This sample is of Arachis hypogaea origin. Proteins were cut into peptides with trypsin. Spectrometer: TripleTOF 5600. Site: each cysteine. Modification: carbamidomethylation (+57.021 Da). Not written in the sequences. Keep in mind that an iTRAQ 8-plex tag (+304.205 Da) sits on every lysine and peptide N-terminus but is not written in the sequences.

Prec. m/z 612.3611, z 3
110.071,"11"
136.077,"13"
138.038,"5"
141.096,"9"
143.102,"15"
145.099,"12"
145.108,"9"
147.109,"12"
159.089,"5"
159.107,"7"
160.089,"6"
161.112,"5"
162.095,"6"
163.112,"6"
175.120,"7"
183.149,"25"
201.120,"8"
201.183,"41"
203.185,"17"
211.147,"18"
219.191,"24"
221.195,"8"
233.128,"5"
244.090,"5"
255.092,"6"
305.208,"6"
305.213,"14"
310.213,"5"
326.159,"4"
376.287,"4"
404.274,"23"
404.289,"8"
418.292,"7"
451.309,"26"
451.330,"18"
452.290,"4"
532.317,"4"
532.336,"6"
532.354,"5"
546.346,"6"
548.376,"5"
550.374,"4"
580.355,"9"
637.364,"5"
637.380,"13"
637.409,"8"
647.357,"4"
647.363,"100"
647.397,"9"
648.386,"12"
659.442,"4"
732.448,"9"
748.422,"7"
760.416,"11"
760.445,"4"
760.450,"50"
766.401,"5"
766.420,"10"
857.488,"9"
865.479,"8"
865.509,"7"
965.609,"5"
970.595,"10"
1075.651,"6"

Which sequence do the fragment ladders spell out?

The precursor at m/z 612.3611, charge 3+, has a neutral mass of 1834.061 Da.

y ions: C-terminus first, starting mass water plus a proton (19.018):
y1 451.309: +432.291 = K(+304.21)
y2 580.355: +129.046 = E
y3 637.380: +57.025 = G
y4 766.420: +129.040 = E
y5 865.479: +99.059 = V
The gap from the last y ion to the whole peptide (MH+) is 969.59, which corresponds to unidentified residues

b ladder (N-terminus first), start = proton (1.007):
b1 404.274: +403.267 = V with the terminal +304.21
b2 532.336: +128.062 = Q
b3 647.363: +115.027 = D
b4 760.450: +113.087 = L/I
b5 857.488: +97.038 = P

Between the cleavages of b 857.488 and y 865.479, by the precursor mass: 113.11 = L/I

Calculated mass 1834.066 Da; matched peptide VQDIPIVEGEK. The ladders do not distinguish L from I.

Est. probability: 99%
What each peak is: [(305.213, "tag ion"), (310.213, "int PIV"), (376.287, "a1"), (404.274, "b1"), (451.309, "y1"), (532.336, "b2"), (580.355, "y2"), (637.380, "y3"), (647.363, "b3"), (732.448, "a4"), (748.422, "y4-H2O"), (760.450, "b4"), (766.420, "y4"), (857.488, "b5"), (865.479, "y5"), (970.595, "b6"), (1075.651, "y7")]